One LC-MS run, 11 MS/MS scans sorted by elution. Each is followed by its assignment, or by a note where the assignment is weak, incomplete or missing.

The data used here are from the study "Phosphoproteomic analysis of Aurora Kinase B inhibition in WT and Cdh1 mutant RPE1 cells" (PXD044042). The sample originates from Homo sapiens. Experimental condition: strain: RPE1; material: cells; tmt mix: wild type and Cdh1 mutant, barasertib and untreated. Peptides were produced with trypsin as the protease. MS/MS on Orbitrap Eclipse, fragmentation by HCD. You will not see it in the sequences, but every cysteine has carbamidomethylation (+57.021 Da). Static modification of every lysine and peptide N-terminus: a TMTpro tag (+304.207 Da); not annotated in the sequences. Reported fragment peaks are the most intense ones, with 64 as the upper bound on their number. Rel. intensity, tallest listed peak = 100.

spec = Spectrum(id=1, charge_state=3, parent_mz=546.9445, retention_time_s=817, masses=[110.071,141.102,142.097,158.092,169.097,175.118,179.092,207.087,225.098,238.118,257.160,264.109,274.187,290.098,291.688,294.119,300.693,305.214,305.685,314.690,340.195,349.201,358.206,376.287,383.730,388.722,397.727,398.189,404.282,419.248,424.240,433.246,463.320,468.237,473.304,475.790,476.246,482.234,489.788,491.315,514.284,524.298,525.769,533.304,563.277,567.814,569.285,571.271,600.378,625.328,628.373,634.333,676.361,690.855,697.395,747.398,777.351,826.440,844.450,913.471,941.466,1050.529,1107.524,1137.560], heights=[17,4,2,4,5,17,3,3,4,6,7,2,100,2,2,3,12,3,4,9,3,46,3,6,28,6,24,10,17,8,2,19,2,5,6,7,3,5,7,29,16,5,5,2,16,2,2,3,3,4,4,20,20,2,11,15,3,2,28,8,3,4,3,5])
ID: VSHS[+79.9663]PALSSDVR (confidence 99%)
Marked peaks:
274.187  y2+
349.201  b4-H3PO4++
491.315  b2+
844.450  y8+
397.727  b5-H3PO4++
634.333  b10-H3PO4++
676.361  y6+
433.246  b6-H3PO4++
175.118  y1+
110.071  immonium H
404.282  b1+
514.284  parent-H3PO4+++
563.277  y5+
747.398  y7+
697.395  b4-H3PO4+
398.189  b4++
314.690  b3++
913.471  y9-H3PO4+
489.788  b7-H3PO4++
257.160  y2-NH3+
473.304  b2-H2O+
376.287  a1+
1137.560  y11-H3PO4+
525.769  y10-H3PO4++
169.097  PA internal
482.234  b6++
225.098  SH internal
305.685  b3-H2O++
141.102  PA-CO internal
628.373  b3+
1050.529  y10-H3PO4+
158.092  y1-NH3+
305.214  cleaved tag
571.271  PALSSD internal
600.378  a3+
476.246  y4+
207.087  SH-H2O internal
533.304  b8-H3PO4++
290.098  SSD internal
826.440  y8-H2O+
463.320  a2+
569.285  y11-H3PO4++

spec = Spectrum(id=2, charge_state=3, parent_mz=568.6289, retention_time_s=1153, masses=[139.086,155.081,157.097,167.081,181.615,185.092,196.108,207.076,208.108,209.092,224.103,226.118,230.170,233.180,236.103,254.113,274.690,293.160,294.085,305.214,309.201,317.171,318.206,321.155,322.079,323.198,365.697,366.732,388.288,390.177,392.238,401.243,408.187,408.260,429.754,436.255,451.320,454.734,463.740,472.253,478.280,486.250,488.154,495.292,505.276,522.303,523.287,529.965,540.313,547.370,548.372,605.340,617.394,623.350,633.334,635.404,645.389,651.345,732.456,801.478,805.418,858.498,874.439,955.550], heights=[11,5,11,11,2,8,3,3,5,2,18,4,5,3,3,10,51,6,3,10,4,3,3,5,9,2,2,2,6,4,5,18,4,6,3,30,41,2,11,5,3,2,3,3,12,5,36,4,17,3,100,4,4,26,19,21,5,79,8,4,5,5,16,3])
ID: MSQPGS[+79.9663]PSPK (confidence 99%)
Marked peaks:
548.372  y2+
651.345  b3+
274.690  y2++
451.320  y1+
523.287  b2+
436.255  b1+
623.350  a3+
635.404  y3+
633.334  b3-H2O+
401.243  y5-H3PO4++
874.439  b6-H3PO4+
505.276  b2-H2O+
167.081  PS-H2O internal
157.097  PS-CO internal
305.214  cleaved tag
322.079  PGS[+79.9663] internal
732.456  y4+
185.092  PS internal
408.260  a1+
858.498  y6-H3PO4+
805.418  b5+
155.081  PG internal
309.201  y3-H2O++
801.478  y5-H3PO4+
617.394  y3-H2O+
226.118  QP internal
495.292  a2+
429.754  y6-H3PO4++
478.280  y7-H3PO4++
318.206  y3++
955.550  y7-H3PO4+
366.732  y4++

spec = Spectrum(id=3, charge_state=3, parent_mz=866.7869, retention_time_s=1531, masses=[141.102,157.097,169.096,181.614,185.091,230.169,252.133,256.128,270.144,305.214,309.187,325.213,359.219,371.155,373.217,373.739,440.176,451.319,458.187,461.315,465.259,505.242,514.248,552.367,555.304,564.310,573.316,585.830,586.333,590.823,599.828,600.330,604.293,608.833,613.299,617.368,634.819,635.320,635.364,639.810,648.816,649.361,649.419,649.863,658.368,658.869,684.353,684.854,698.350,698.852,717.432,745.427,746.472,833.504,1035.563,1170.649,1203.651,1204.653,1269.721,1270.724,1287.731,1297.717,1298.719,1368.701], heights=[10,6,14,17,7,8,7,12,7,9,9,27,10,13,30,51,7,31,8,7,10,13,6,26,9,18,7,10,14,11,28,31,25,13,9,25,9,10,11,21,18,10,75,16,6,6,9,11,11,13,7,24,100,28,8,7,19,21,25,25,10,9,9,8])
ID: RSS[+79.9663]QPSPTAVPASDSPPTK (confidence 65%) or RS[+79.9663]SQPSPTAVPASDSPPTK (confidence 35%)
The fragments leave the site open.
Marked peaks for the leading candidate:
746.472  y4+
649.419  y3+
373.739  y4++
600.330  b9-H3PO4++ 13C
451.319  y1+
373.217  b4-H3PO4++
833.504  y5+
599.828  b9-H3PO4++
325.213  y3++
552.367  y2+
604.293  b8-H2O++
617.368  b3-H3PO4+
745.427  b4-H3PO4+
639.810  b9-H2O++
1204.653  y9+ 13C
1203.651  y9+
648.816  b9++
564.310  b8-H3PO4++
649.863  b10-H3PO4++ 13C
169.096  PA internal
698.852  b10++ 13C
505.242  b6-H2O++
371.155  PASD internal
256.128  PAS internal
698.350  b10++
465.259  b6-H3PO4++
649.361  b10-H3PO4++
141.102  PA-CO internal
613.299  b8++
305.214  cleaved tag
1298.719  b10-H3PO4+ 13C
1297.717  b10-H3PO4+
309.187  b3-H3PO4++
458.187  PASDS internal
1035.563  y7+
270.144  PTA internal
461.315  b1+
185.091  PS internal
252.133  PTA-H2O internal
514.248  b6++
157.097  PS-CO internal

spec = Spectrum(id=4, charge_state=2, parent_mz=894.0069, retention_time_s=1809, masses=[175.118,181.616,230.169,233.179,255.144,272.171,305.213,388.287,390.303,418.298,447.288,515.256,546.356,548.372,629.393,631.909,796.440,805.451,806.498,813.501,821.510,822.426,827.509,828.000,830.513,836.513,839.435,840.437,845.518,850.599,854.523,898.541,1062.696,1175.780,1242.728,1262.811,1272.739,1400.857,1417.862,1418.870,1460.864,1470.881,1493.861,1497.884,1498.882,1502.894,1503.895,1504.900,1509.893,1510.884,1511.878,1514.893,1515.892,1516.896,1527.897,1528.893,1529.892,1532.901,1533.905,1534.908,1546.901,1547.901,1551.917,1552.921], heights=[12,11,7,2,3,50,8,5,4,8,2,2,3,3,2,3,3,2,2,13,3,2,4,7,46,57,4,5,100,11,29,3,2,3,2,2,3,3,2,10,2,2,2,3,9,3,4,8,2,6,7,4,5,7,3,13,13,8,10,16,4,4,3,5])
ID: IKPNLSSS[+79.9663]PR (confidence 85%) or IKPNLS[+79.9663]SSPR (confidence 5%)
The fragments leave the site open.
Marked peaks for the leading candidate:
272.171  y2+
175.118  y1+
850.599  b2+
305.213  cleaved tag
418.298  b1+
1516.896  b9-H3PO4+ 13C2
1515.892  b9-H3PO4+ 13C
390.303  a1+
839.435  y8-H3PO4+
1514.893  b9-H3PO4+
255.144  y2-NH3+
1417.862  b8-H3PO4+
515.256  y5-H3PO4+

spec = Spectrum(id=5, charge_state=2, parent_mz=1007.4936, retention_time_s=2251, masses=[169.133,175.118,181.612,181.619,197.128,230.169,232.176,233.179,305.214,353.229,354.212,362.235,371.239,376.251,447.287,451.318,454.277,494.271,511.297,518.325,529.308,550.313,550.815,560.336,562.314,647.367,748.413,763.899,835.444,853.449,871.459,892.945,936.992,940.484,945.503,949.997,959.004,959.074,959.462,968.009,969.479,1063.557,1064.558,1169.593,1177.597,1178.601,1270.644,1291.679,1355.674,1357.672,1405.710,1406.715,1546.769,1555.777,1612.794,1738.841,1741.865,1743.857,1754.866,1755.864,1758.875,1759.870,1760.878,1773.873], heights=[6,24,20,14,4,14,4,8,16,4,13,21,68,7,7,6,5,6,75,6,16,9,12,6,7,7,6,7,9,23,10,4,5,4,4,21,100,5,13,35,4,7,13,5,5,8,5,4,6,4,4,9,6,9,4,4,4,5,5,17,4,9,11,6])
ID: GPTSTSIDNIDGT[+79.9663]PVR (confidence 99%)
Marked peaks:
511.297  y5-H3PO4+
371.239  y3+
175.118  y1+
853.449  y8-H3PO4+
362.235  b1+
305.214  cleaved tag
354.212  y3-NH3+
835.444  b6+
1063.557  b8+
647.367  b4+
560.336  b3+
748.413  b5+
1177.597  b9+
454.277  y4-H3PO4+
1405.710  b11+
353.229  y3-H2O+

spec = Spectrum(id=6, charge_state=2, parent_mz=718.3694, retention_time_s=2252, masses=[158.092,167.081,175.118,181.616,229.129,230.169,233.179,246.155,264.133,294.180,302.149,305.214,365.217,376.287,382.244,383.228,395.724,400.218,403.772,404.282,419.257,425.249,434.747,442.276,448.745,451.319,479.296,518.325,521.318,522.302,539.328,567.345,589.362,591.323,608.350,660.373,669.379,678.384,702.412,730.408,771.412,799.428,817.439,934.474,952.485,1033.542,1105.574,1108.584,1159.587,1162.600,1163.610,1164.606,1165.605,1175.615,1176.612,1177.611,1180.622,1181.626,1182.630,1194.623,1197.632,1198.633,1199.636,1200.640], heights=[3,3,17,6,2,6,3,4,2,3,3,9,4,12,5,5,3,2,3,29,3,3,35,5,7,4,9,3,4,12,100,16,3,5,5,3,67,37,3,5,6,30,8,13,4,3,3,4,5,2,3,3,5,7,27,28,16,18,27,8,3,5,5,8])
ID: VYYS[+79.9663]PPVAR (confidence 99%)
Marked peaks:
539.328  y5+
669.379  parent-H3PO4++
799.428  b4-H3PO4+
404.282  b1+
175.118  y1+
567.345  b2+
934.474  y8-H3PO4+
376.287  a1+
522.302  y5-NH3+
305.214  cleaved tag
771.412  y7-H3PO4+
730.408  b3+
608.350  y6-H3PO4+
442.276  y4+
365.217  PPVA internal
246.155  y2+
294.180  PPV internal
425.249  y4-NH3+
702.412  a3+
158.092  y1-NH3+
229.129  y2-NH3+

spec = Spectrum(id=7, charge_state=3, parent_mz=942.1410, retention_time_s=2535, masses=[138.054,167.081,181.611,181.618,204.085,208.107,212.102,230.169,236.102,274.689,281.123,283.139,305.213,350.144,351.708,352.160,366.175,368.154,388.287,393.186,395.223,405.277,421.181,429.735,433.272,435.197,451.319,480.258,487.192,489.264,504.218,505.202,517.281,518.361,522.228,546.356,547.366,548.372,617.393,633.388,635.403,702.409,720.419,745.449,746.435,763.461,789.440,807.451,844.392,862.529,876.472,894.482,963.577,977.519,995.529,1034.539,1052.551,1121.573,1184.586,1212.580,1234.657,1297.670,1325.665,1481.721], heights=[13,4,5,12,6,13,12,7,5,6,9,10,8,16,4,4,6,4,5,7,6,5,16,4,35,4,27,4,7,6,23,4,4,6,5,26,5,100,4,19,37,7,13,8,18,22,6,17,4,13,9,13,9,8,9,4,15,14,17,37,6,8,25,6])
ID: QISSSSTGCLSS[+79.9663]PNATVQSPK (confidence 85%) or QISSSSTGCLS[+79.9663]SPNATVQSPK (confidence 15%)
The fragments leave the site open.
Marked peaks for the leading candidate:
548.372  y2+
635.403  y3+
1212.580  b9+
433.272  b1+
451.319  y1+
546.356  b2+
1325.665  b10+
763.461  y4+
633.388  b3+
746.435  y4-NH3+
807.451  b5+
1184.586  a9+
1052.551  b8+
894.482  b6+
720.419  b4+
862.529  y5+
212.102  PN internal
283.139  PNA internal
963.577  y6+
876.472  b6-H2O+
995.529  b7+
977.519  b7-H2O+
1297.670  a10+
305.213  cleaved tag
745.449  y4-H2O+
702.409  b4-H2O+
274.689  y2++
789.440  b5-H2O+
1481.721  b12-H3PO4+
518.361  a2+
405.277  a1+
617.393  y3-H2O+
1034.539  b8-H2O+

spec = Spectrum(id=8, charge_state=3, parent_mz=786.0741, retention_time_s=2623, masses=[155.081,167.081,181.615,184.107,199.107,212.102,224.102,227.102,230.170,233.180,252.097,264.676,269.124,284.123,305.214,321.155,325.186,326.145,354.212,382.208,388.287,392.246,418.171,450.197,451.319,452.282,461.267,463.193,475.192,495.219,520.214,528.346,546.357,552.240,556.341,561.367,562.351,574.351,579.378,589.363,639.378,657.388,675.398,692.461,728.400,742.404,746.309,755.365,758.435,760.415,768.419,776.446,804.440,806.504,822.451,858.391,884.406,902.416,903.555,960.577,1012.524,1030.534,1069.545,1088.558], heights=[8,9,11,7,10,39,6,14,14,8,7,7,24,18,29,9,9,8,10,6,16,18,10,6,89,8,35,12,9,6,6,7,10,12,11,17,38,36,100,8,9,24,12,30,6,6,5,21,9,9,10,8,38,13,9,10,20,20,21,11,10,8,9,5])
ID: SS[+79.9663]ITEPEGPNGPNIQK (confidence 98%)
Marked peaks:
579.378  y2+
451.319  y1+
212.102  PN internal
804.440  b5-H3PO4+
562.351  y2-NH3+
574.351  b3-H3PO4+
461.267  b2-H3PO4+
692.461  y3+
305.214  cleaved tag
269.124  GPN internal
903.555  y5+
755.365  b4-H2O+
902.416  b5+
884.406  b5-H2O+
284.123  PEG internal
392.246  b1+
561.367  y2-H2O+
227.102  EP internal
806.504  y4+
675.398  b4-H3PO4+
552.240  PEGPNG internal
960.577  y6+
199.107  EP-CO internal
325.186  PNI internal
1030.534  b7-H3PO4+
326.145  GPNG internal
452.282  y5++
155.081  GP internal
184.107  PN-CO internal
495.219  PEGPN internal
382.208  GPNI internal

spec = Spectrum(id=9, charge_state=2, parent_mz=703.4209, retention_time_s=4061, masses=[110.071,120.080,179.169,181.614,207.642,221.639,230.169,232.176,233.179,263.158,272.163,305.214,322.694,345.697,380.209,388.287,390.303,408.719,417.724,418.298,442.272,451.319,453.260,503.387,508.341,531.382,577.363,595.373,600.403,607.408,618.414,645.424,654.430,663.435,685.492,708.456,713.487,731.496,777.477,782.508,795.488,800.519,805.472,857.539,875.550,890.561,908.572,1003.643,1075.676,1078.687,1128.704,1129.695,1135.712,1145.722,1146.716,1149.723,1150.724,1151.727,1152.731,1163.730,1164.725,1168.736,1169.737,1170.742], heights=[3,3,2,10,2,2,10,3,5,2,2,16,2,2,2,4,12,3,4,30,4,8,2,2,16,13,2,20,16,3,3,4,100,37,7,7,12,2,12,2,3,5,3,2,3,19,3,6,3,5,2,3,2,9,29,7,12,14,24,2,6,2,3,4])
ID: LLS[+79.9663]ISGK (confidence 60%) or LLS[+79.9663]LSGK (confidence 30%)
I/L variants: identical fragment masses.
Marked peaks for the leading candidate:
654.430  parent-H3PO4++
418.298  b1+
595.373  y3+
890.561  y6-H3PO4+
508.341  y2+
305.214  cleaved tag
600.403  b3-H3PO4+
531.382  b2+
713.487  b4-H3PO4+
390.303  a1+
777.477  y5-H3PO4+
451.319  y1+
708.456  y4+
800.519  b5-H3PO4+
857.539  b6-H3PO4+
503.387  a2+
577.363  y3-H2O+

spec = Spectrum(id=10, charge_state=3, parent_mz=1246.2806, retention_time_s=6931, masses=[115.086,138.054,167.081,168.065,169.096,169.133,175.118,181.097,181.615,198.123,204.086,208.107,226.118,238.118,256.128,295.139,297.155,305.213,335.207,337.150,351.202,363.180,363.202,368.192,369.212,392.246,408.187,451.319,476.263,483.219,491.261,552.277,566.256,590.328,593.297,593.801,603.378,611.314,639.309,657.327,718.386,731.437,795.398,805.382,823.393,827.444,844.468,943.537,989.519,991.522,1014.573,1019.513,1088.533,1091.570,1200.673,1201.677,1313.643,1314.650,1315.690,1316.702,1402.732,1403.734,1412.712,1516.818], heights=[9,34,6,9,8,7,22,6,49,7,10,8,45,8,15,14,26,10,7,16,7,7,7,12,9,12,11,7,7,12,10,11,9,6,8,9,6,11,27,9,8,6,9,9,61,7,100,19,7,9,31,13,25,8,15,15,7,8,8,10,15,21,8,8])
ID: SCSPSPVS[+79.9663]PQVQPQAADTISDSVAVPASLLGMR (confidence 99%)
Marked peaks:
844.468  y8+
823.393  b5+
226.118  PQ internal
1014.573  y10+
639.309  b3+
297.155  PQA internal
1088.533  b8-H3PO4+
175.118  y1+
1403.734  y14+ 13C
943.537  y9+
1201.677  y12+ 13C
1402.732  y14+
256.128  PAS internal
1200.673  y12+
1019.513  b7+
392.246  b1+
368.192  PQAA internal
483.219  PQAAD internal
611.314  a3+
552.277  b2+
1316.702  y13+ 13C
305.213  cleaved tag
805.382  b5-H2O+
369.212  PASL internal
991.522  a7+
795.398  a5+
1412.712  b11-H3PO4+
1314.650  b10-H3PO4+ 13C
238.118  PAS-H2O internal
1315.690  y13+
169.096  PA internal
1313.643  b10-H3PO4+
198.123  PQ-CO internal
476.263  y4+
827.444  y8-NH3+
363.180  y3+

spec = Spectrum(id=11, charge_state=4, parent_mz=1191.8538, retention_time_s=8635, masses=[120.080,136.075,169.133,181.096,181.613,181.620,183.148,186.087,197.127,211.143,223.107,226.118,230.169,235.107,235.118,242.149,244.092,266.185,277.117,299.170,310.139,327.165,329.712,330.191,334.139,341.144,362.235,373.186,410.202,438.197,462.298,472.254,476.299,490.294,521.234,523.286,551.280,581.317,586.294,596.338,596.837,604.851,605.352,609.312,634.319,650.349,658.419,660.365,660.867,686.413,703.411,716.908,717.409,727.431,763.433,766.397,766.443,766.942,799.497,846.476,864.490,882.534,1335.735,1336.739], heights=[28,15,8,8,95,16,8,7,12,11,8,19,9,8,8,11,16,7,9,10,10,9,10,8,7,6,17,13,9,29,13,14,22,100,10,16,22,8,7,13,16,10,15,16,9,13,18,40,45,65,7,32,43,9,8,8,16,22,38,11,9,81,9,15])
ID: GQPVLT[+79.9663]PPDQLVIANIDQSDFEGFSYVNPQFVHPILQSAV (confidence 60%)
Marked peaks:
490.294  b2+
882.534  b6-H3PO4+
686.413  b4+
799.497  b5+
438.197  PPDQ internal
120.080  immonium F
551.280  PPDQL internal
658.419  a4+
362.235  b1+
609.312  PQFVH internal
136.075  immonium Y
472.254  PQFV internal
462.298  a2+
650.349  PPDQLV internal
373.186  PQF internal
846.476  y8-H2O+
310.139  PPD internal
299.170  IAN internal
727.431  y7+
864.490  y8+
1335.735  y12+
334.139  FEG internal
341.144  PDQ internal